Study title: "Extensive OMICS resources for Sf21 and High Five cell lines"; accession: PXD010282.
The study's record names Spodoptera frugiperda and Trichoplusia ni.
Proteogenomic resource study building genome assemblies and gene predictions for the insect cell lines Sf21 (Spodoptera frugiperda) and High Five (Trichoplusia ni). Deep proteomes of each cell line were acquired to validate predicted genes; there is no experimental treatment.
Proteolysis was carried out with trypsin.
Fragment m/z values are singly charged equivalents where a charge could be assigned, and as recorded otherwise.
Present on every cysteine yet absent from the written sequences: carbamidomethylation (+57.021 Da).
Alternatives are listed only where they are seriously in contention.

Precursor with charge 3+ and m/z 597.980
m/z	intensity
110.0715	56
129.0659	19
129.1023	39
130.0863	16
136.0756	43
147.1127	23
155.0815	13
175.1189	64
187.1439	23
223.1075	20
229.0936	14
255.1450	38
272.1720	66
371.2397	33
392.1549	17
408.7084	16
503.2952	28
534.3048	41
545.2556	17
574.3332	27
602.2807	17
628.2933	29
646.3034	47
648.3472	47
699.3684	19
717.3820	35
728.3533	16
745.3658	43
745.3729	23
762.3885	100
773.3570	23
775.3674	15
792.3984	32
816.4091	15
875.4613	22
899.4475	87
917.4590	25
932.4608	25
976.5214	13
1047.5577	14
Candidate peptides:
1) VGNHHTVATINNYVPR - 0.99
Molecular formula: C78H122N26O23; Cleavage: one end was not made by the enzyme; Residues whose order the peaks leave open: V1-H5
Fragment ions:
m/z 110.0715: imm H
m/z 129.1023: a2
m/z 136.0756: imm Y
m/z 175.1189: y1
m/z 229.0936: internal NN
m/z 255.1450: y2-17
m/z 272.1720: y2
m/z 371.2397: y3
m/z 392.1549: internal NNY
m/z 408.7084: b8^2
m/z 534.3048: y4
m/z 545.2556: b5
m/z 628.2933: b6-18
m/z 646.3034: b6
m/z 648.3472: y5
m/z 717.3820: a7
m/z 728.3533: b7-17
m/z 745.3658: y6-17
m/z 745.3729: b7
m/z 762.3885: y6
m/z 816.4091: b8
m/z 899.4475: b9-18
m/z 917.4590: b9
m/z 976.5214: y8
m/z 1047.5577: y9